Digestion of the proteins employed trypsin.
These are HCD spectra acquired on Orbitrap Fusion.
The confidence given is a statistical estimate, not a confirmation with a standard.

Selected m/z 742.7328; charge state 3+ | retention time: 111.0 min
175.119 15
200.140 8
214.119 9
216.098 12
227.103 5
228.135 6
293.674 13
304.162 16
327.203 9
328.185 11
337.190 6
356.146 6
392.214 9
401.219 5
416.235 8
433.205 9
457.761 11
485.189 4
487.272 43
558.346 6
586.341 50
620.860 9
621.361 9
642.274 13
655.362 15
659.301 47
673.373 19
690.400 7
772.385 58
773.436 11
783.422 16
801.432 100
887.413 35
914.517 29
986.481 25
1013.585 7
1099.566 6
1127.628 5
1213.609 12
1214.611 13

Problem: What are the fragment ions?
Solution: 175.12 is y1, 304.16 is y2, 433.21 is y3, 659.30 is y5, 772.39 is y6, 887.41 is y7, 986.48 is y8, 1099.57 is y9, 1213.61 is y10, 416.24 is b2, 487.27 is b3, 586.34 is b4, 673.37 is b5, 801.43 is b6, 914.52 is b7, 1013.59 is b8, 1127.63 is b9, 642.27 is y5-NH3, 655.36 is b5-H2O, 783.42 is b6-H2O, 558.35 is a4, 773.44 is a6, 200.14 is int. NL-CO, 214.12 is int. VN, 216.10 is int. SQ, 227.10 is int. PE, 228.14 is int. NL, 327.20 is int. IVN, 328.19 is int. LVD, 356.15 is int. PEE, 485.19 is int. PEEE, 1214.61 is y10 isotope

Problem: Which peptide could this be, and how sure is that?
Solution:
#1 [TMT6plex]-GEAVSQIVNLVDIPEEER [confident, 99%]